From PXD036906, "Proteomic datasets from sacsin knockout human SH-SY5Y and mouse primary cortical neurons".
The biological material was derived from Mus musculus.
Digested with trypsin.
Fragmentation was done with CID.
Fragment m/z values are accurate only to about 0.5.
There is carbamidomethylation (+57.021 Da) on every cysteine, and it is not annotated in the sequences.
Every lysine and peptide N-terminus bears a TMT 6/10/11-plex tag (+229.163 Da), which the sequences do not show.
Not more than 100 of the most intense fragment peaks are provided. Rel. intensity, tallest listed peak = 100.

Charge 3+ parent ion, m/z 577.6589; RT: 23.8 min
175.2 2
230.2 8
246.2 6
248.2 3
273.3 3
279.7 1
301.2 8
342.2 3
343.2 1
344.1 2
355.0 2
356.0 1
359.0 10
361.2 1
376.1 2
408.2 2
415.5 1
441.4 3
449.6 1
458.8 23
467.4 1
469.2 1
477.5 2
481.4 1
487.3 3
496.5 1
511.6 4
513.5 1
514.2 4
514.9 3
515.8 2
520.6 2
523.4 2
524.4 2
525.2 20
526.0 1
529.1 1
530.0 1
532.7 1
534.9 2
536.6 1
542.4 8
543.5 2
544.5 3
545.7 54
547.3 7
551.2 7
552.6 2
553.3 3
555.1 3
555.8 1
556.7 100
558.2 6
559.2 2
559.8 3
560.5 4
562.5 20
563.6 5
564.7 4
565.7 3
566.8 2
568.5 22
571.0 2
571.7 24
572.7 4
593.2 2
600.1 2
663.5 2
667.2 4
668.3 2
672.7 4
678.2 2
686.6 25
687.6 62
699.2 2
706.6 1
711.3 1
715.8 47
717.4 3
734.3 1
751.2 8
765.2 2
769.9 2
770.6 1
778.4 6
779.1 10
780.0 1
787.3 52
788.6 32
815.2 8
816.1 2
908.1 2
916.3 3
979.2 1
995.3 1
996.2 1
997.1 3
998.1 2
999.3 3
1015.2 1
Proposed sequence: APCQETVKPSR (near certain)
Chemical formula: C68[13C]8H129N19[15N]2O22S
Mass error: -0.1 ppm
Matched intensity: 24%
Cleavages seen: 8 of 10
Source protein: mRNA-decapping enzyme 1B (Dcp1b, Q3U564)
Protein positions: 236-246
Species: Mus musculus
Order not shown by the fragments: V7-K8, P9-S10
Identified fragments:
b1: 301.2
y3: 359.0
y6++ or b6++: 458.8
y7++: 523.4
b3: 558.2
b3 isotope: 559.2
prec-H2O+++: 571.7
y9++: 667.2
b8++ or b4: 686.6
y10++: 715.8
b10++: 779.1
b5: 815.2
b5 isotope: 816.1
b6: 916.3